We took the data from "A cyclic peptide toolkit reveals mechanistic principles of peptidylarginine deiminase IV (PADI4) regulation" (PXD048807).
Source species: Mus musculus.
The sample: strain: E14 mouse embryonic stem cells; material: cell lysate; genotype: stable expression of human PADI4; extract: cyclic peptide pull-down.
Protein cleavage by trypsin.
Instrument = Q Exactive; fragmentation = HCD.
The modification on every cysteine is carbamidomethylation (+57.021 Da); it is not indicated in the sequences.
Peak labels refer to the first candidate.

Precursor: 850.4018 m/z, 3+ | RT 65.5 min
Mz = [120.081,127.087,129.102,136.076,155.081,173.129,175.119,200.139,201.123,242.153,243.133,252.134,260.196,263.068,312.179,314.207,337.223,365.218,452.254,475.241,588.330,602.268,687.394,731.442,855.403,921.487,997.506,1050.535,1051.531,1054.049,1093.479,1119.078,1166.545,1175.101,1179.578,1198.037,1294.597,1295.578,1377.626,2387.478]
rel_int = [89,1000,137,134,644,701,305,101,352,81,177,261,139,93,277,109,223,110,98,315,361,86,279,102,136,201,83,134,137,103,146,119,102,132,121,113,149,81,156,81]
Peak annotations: 127.09 [a2] | 136.08 [immonium Y] | 155.08 [b2] | 173.13 [int(LS-CO)] | 175.12 [y1] | 201.12 [int(LS)] | 243.13 [int(EL)] | 252.13 [b3] | 263.07 [int(M[Oxidation]D)] | 312.18 [y2] | 337.22 [a4] | 365.22 [b4] | 452.25 [b5] | 475.24 [y3] | 588.33 [y4] | 687.39 [y5] | 921.49 [y7] | 1050.54 [y8] | 1051.53 [y8 13C] | 1179.58 [y9] | 1294.60 [y10]
Peptide: GPPLSEGEELVM[Oxidation]DEEAYVLYHR
Certainty: 99%
PTMs: oxidation on M12 | Precursor error: +1.7 ppm | Bond coverage: 13 of 21 | Protein: Glutamate-rich WD repeat-containing protein 1 (Grwd1, Q810D6) | Protein positions: 38-59 | Protein's organism: Mus musculus | Precursor neutral mass: 2548.184 Da